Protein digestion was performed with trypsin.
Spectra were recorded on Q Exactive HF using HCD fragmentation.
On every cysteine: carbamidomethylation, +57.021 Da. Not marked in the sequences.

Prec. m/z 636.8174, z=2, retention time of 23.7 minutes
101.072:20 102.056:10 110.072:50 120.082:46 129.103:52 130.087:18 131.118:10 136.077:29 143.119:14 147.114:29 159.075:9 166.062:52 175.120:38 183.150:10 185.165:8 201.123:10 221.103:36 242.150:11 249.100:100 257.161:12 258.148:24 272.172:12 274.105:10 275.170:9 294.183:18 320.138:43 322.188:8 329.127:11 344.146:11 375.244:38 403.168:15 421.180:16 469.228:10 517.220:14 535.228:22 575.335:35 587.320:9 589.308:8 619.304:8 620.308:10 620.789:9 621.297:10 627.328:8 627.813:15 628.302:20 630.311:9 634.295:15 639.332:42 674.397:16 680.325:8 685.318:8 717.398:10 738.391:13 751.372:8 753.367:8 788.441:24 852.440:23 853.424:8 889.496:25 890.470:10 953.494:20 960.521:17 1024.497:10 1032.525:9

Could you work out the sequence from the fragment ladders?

At charge 2+, a precursor m/z of 636.8174 gives a neutral mass of 1271.620 Da.

y ladder from the C-terminus, baseline water + proton = 19.018:
y1 175.120: +156.102 = R
y2 322.188: +147.068 = F
y3 469.228: +147.040 = M(+15.99)
y5 639.332: +170.104 = a gap (could be A + V, or G + L/I, in either order)
y6 738.391: +99.059 = V
y7 852.440: +114.049 = N
y8 953.494: +101.054 = T
From the last y ion up to MH+: 319.13 = a gap that this step does not resolve

b ladder, starting at 1.007 for a proton, read from the N-terminus:
b2 249.100: +248.093 = a gap (could be M(+15.99) + T, in either order)
b3 320.138: +71.038 = A
b4 421.180: +101.042 = T
b5 535.228: +114.048 = N
b6 634.295: +99.067 = V

These steps get as far as <248.093>ATNV<170.104>M(ox)FR, leaving the gaps open.

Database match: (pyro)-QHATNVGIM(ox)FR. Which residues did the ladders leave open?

The gap of 248.093 is (pyro)-QH, calculated 248.091.
The gap of 170.104 is GI, calculated 170.106.
Its calculated mass is 1271.608 Da, and the precursor gives 1271.620.

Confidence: very high
Assigned peaks:
- b2, 249.100
- H immonium, 110.072
- F immonium, 120.082
- b3, 320.138
- y5, 639.332
- y1, 175.120
- a2, 221.103
- y5-CH4SO, 575.335
- y8-CH4SO, 889.496
- y7-CH4SO, 788.441
- y7, 852.440
- b5, 535.228
- y8, 953.494
- parent-NH3²⁺, 628.302
- Q immonium, 101.072
- b4, 421.180
- b6, 634.295
- parent-H2O²⁺, 627.813
- b4-H2O, 403.168
- b5-H2O, 517.220
- y6, 738.391
- y3, 469.228
- y2, 322.188